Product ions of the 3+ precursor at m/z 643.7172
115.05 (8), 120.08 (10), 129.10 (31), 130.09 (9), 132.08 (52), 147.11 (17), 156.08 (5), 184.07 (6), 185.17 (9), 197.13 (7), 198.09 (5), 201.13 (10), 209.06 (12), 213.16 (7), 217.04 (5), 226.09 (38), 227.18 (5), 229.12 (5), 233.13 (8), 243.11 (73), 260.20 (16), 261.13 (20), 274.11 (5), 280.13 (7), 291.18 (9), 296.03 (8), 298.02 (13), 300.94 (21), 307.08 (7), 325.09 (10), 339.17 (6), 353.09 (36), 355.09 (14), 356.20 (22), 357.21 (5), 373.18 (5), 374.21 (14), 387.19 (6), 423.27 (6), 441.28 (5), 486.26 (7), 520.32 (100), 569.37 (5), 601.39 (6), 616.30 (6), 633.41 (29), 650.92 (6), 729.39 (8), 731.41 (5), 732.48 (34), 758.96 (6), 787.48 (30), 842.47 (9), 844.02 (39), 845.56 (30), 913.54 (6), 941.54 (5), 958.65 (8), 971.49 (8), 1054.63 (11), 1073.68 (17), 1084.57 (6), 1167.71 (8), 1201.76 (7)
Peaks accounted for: 147.11 y1, 260.20 y2, 423.27 y3, 520.32 y4, 633.41 y5, 732.48 y6, 845.56 y7, 958.65 y8, 1073.68 y9, 601.39 y10++, 650.92 y11++, 758.96 y13++, 787.48 y14++, 844.02 y15++, 243.11 b2, 356.20 b3, 971.49 b9, 1084.57 b10, 129.10 y1-H2O, 130.09 y1-NH3, 226.09 b2-NH3, 339.17 b3-NH3, 185.17 int(LV-CO), 201.13 int(DI-CO), 213.16 int(LV), 227.18 int(IL), 229.12 int(DI), 233.13 int(PY-CO), 261.13 int(PY), 274.11 int(GTD), 373.18 int(GTDV), 374.21 int(IPY), 387.19 int(LGTD), 441.28 int(DILV)
Sequence: NQLGTDVKDILVIPYIK
Confidence: 0.99
Modified residues: none
Elemental formula: C89H149N21O26
Residues the ladder does not order: N1-Q2, T5-D6

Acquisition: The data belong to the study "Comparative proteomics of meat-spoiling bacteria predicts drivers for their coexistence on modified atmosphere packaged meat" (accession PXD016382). Sample details: material: bacterial cells; medium: meat simulation medium; time: exponential growth phase. Enzymatic digestion was performed using trypsin. The measurements used Q Exactive HF-X as the mass spectrometer and HCD for fragmentation.